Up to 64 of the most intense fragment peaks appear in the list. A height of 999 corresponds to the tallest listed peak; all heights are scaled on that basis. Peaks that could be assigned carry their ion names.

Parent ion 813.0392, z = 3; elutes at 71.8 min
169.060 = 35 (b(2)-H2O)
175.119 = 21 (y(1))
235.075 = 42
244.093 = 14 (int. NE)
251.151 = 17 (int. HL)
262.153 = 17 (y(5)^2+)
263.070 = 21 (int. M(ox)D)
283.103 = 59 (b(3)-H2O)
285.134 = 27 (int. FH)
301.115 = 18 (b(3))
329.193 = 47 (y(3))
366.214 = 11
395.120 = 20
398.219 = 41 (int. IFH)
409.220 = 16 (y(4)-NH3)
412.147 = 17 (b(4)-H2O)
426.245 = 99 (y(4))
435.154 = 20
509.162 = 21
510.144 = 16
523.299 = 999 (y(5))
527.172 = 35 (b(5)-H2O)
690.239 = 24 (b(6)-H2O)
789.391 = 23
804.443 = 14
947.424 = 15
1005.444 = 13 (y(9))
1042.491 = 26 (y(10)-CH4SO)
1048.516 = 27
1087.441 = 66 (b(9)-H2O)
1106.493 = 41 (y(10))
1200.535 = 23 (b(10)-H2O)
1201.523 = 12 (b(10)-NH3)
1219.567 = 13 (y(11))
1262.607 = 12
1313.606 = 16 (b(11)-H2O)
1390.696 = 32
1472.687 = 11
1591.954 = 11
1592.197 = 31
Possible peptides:
1. EGNEDYIFHLLTGYM(ox)DPPPGR (fairly confident, 90%)
Modifications: oxidation on M15; Elemental formula: C109H157N27O35S; Calculated monoisotopic mass: 2436.1056 Da; Precursor error: -4.0 ppm; Backbone bonds with an ion: 8 of 20; Protein: Cytochrome C1, putative (G4LZ24); Species: Schistosoma mansoni; Neutral mass: 2436.096 Da; Order not fixed by the main ion series: E1-N3, E4-L10, G13-D16, P19-G20
Probably mixed in: M(ox)SAEIEELKKDVEDLESSLQK, charge 3, m/z 813.07; its peaks: b(2) 235.075, b(4) 435.154, y(7) 804.443, y(9) 1048.516, y(11) 1262.607

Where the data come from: Sample from Schistosoma mansoni. enzyme=trypsin.